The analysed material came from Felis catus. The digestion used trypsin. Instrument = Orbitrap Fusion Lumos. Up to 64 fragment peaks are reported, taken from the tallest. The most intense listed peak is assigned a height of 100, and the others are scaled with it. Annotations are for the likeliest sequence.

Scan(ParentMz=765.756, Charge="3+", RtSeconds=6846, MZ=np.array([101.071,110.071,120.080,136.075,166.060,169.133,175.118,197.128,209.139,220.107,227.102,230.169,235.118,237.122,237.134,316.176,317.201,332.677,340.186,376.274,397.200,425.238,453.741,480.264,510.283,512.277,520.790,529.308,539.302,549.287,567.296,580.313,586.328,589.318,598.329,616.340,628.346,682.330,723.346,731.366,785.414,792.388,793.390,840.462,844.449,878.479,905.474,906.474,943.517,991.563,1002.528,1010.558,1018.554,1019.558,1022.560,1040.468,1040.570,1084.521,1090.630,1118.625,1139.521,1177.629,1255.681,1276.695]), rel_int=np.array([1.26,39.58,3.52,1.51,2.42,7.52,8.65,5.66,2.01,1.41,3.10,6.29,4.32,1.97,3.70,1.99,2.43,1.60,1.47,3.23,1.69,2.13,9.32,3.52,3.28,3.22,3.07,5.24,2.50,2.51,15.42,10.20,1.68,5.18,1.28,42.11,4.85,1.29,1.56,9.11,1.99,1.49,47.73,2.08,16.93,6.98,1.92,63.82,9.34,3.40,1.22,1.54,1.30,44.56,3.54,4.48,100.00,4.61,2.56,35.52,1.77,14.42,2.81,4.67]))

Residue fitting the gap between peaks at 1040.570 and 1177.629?
Measured gap 137.059 versus residue mass 137.059: a match to histidine (H).

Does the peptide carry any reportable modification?
Yes; a TMT 6/10/11-plex tag on the N-terminus.

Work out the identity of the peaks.
immonium H = 110.071; immonium Y = 136.075; PV-CO internal = 169.133; y1 = 175.118; PV internal = 197.128; VH-CO internal = 209.139; PE internal = 227.102; cleaved tag = 230.169; HP internal = 235.118; VH internal = 237.134; b1 = 317.201; PEL internal = 340.186; PVLD internal = 425.238; b2 = 480.264; y5-NH3 = 512.277; y10 2+ = 520.790; y5 = 529.308; a3 = 539.302; b3-H2O = 549.287; b3 = 567.296; y11-H2O 2+ = 580.313; y11 2+ = 589.318; y6-H2O = 598.329; y6 = 616.340; b9 2+ = 628.346; y7 = 731.366; b5 = 793.390; b13 2+ = 840.462; y8 = 844.449; a6 = 878.479; b6 = 906.474; y9 = 943.517; a7 = 991.563; b17-H2O 2+ = 1002.528; b7 = 1019.558; y10-H2O = 1022.560; y10 = 1040.570; a8 = 1090.630; b8 = 1118.625; y11 = 1177.629; b9 = 1255.681; y12 = 1276.695

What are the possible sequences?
{"[TMT6plex]-SYSPELIVHPVLDSPSAVR": "99%"}

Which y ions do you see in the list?
y1, y5, y6, y7, y8, y9, y10, y11 and y12.

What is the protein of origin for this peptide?
ATP-dependent (S)-NAD(P)H-hydrate dehydratase (CARKD, A0ABI7WH67), residues 140 to 158.